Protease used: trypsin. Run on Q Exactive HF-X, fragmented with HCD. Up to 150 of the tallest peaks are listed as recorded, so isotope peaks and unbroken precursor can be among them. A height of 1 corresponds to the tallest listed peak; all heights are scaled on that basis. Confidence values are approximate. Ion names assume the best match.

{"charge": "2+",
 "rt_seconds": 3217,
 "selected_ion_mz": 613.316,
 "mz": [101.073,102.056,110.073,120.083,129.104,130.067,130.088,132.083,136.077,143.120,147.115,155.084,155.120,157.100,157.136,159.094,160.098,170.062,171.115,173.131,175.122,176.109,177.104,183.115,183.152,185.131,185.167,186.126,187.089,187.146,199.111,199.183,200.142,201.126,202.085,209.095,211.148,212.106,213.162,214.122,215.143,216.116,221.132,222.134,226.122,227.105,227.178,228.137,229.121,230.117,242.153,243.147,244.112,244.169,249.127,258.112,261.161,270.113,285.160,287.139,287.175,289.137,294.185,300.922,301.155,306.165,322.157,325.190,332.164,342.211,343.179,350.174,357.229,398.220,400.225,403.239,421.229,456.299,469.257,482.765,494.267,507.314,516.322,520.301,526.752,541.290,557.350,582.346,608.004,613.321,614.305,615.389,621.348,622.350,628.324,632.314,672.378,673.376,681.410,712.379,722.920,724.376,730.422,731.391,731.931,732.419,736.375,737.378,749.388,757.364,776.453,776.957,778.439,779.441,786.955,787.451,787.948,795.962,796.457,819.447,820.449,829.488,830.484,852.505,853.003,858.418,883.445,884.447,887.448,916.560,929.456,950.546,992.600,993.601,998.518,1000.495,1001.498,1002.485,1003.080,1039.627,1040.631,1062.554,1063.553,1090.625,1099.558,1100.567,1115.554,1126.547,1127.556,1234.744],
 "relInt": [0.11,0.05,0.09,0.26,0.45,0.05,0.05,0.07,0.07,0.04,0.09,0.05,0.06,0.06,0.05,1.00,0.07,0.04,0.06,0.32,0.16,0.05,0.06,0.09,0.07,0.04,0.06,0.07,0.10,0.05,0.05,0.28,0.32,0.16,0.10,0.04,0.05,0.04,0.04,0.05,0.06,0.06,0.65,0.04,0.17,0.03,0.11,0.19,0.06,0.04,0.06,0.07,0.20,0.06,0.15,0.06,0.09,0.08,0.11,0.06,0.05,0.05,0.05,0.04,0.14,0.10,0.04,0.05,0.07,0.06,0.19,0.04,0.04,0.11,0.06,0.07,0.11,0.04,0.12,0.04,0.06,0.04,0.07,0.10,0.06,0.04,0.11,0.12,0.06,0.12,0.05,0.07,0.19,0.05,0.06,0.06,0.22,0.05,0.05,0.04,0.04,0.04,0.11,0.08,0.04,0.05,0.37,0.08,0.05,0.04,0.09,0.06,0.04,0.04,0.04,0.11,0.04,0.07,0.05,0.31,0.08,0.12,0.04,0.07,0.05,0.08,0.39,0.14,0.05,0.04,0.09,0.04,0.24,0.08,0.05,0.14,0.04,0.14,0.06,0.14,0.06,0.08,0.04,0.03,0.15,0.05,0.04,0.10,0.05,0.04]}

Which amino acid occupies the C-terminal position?
Arginine, i.e. R.

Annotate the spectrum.
120.08 [imm. F], 129.10 [a2], 157.10 [b2], 159.09 [imm. W], 160.10 [imm. W M+1], 175.12 [y1], 322.16 [y2], 343.18 [b3], 357.23 [y3-CH4SO], 421.23 [y3], 456.30 [y4-CH4SO], 520.30 [y4], 526.75 [y8-NH3 2+], 557.35 [y5-CH4SO], 621.35 [y5], 622.35 [y5 M+1], 672.38 [y6-CH4SO], 673.38 [y6-CH4SO M+1], 736.38 [y6], 737.38 [y6 M+1], 819.45 [y7-CH4SO], 820.45 [y7-CH4SO M+1], 883.45 [y7], 884.45 [y7 M+1], 1062.55 [y9-CH4SO], 1063.55 [y9-CH4SO M+1], 1126.55 [y9], 1127.56 [y9 M+1]

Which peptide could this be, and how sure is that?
{"VGWFDTVVM(ox)R": 0.99}
Probable co-eluting peptide: TFTVSNVIQEVNKPTLVIAHNK, charge 4, m/z 613.85; its peaks: 147.12 [y1], 249.13 [b2], 261.16 [y2], 350.17 [b3], 398.22 [y3], 469.26 [y4], 582.35 [y5], 681.41 [y6], 992.60 [y9], 1234.74 [y11]